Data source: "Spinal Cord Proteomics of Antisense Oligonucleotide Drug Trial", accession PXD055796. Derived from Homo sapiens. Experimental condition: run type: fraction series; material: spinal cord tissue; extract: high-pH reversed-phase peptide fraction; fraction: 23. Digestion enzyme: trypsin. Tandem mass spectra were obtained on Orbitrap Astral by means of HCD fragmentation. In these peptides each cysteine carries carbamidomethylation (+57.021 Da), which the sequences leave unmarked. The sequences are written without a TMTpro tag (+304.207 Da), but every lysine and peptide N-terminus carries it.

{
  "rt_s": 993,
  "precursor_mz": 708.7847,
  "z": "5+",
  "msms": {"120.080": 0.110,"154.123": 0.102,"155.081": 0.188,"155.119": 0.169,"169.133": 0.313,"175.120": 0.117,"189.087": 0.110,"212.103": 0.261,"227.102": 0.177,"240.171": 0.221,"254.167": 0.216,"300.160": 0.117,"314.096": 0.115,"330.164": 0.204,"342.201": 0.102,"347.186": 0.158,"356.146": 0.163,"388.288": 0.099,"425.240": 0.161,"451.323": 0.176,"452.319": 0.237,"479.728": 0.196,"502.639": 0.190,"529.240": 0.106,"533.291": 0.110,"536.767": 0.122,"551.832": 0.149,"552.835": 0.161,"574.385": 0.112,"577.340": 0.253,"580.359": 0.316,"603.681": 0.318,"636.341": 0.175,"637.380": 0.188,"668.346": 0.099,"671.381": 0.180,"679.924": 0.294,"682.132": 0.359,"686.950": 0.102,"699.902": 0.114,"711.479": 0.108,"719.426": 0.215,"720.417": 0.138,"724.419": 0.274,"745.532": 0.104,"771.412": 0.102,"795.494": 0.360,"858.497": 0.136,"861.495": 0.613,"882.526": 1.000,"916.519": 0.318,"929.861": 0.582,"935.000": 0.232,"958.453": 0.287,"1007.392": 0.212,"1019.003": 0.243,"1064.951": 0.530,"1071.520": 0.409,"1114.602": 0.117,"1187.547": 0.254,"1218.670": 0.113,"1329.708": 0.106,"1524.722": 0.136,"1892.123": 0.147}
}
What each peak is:
120.08 → imm(F)
451.32 → y1
552.84 → y8^2
580.36 → y2
637.38 → y3
724.42 → y4
958.45 → b5
1071.52 → b6
Peptide call: FM(+15.99)CAQLPNPVLDSISIIDTPGILSGEK - high
Calculated mass: 3538.8912 Da
Precursor mass error: -1.2 ppm
Matched intensity: 14%
Bond coverage: 7 of 26
Protein: EH domain-containing protein 1 (EHD1, Q9H4M9)
Species: Homo sapiens
Measured neutral mass: 3538.887 Da